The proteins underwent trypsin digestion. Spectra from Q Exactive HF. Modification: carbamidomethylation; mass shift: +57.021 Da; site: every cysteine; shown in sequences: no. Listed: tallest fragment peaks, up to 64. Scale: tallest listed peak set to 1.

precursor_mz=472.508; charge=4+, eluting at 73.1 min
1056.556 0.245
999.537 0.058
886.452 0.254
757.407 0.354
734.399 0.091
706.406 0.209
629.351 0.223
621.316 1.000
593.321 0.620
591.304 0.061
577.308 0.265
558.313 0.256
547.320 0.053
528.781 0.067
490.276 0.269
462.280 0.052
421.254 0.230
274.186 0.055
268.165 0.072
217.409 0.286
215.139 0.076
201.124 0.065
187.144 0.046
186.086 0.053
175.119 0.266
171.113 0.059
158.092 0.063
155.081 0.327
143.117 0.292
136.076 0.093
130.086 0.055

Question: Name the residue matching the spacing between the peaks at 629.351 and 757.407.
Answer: A residue mass of 128.059, that of glutamine (Q), matches the observed gap of 128.056.

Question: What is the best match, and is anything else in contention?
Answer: RVFSMIPGLEQAHFVR (99%)

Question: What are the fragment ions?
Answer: 143.117: int(GL-28), 155.081: int(PG), 158.092: y1-17, 171.113: int(GL), 175.119: y1, 268.165: int(IPG), 274.186: y2, 421.254: y3, 462.280: a4, 490.276: b4, 528.781: y9(2+), 558.313: y4, 577.308: y10(2+), 593.321: a5, 621.316: b5, 629.351: y5, 706.406: a6, 734.399: b6, 757.407: y6, 886.452: y7, 999.537: y8, 1056.556: y9

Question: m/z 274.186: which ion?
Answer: m/z 274.186 is labelled y2, which refers to the last 2 residues (VR), charge 1+.

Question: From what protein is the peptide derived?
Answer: Methylenetetrahydrofolate--tRNA-(uracil-5-)-methyltransferase TrmFO (trmFO, P05428), residues 300 to 315.

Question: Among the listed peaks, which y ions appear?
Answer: y1, y2, y3, y4, y5, y6, y7, y8, y9 and y10.

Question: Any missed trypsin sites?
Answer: 1, after R1.